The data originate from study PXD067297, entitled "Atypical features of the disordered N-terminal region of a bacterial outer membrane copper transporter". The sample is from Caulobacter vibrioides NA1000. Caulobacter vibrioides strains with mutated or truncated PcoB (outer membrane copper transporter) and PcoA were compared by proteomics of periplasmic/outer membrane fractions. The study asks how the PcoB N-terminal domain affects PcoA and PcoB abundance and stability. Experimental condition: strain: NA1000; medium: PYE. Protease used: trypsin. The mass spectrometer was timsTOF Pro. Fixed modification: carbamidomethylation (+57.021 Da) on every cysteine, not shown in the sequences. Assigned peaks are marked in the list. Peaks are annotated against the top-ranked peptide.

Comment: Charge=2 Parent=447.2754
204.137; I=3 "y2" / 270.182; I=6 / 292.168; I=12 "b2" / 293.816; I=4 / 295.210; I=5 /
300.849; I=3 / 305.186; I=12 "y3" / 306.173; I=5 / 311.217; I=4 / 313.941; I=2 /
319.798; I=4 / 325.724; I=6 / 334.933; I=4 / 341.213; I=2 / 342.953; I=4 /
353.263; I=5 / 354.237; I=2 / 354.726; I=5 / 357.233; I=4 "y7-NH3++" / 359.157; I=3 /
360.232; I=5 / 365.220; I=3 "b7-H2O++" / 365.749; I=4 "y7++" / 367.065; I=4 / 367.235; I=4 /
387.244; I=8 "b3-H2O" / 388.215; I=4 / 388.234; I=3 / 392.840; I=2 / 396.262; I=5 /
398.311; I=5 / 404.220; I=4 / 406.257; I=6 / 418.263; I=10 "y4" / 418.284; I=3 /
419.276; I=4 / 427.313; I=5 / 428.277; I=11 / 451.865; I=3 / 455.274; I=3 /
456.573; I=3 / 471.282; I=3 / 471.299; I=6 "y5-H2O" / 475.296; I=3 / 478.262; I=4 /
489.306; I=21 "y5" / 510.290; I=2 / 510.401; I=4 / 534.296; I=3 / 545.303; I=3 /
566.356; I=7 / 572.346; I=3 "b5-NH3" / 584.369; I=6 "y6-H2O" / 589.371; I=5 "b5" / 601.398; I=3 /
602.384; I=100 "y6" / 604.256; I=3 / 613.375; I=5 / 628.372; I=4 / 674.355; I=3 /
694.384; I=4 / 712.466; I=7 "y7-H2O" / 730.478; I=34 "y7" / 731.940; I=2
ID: YKLALTGK, probability 0.99
Modifications: none; Formula: C42H72N10O11; Precursor mass error: -2.2 ppm; Intensity explained: 55%; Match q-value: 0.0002; Organism: Caulobacter vibrioides; Stretches of unproven order: G7-K8